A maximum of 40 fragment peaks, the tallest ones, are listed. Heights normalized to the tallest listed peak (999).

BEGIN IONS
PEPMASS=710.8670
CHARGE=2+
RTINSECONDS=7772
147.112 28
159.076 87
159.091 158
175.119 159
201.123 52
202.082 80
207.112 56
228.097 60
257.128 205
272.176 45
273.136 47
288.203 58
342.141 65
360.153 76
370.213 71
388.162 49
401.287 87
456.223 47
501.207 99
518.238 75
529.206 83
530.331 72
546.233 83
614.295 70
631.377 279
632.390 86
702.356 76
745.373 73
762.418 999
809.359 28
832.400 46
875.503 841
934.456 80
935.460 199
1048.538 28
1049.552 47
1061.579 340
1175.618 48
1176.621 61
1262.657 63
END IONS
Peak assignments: y6 at 762.418, y7 at 875.503, y8 at 1061.579, y5 at 631.377, y1 at 175.119, immonium W at 159.091, y3 at 401.287, b2 at 159.076, b5-NH3 at 529.206, b5 at 546.233, int SN at 202.082, parent-NH3 2+ at 702.356, b4 at 360.153, a5 at 518.238, y4 at 530.331, b4-H2O at 342.141, y10 at 1262.657, y9 isotope at 1176.621, b3-H2O at 228.097, y2 at 288.203, int SNW at 388.162, y9 at 1175.618
Leading candidate: ASSNWIMTELLR, probability 99%
Formula: C62H101N17O19S; Monoisotopic mass: 1419.7180 Da; Backbone bonds with an ion: 10 of 11; Species: Bdellovibrio bacteriovorus; Measured neutral mass: 1419.719 Da; Order not fixed by the main ion series: A1-S2

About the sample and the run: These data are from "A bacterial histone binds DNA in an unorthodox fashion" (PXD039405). Sample conditions: organism: Bdellovibrio bacteriovorus; material: cells; extract: whole cell extract; method: Q Exactive, HCD, 120 min gradient. Digestion of the proteins employed trypsin. Precursor fragmentation: HCD.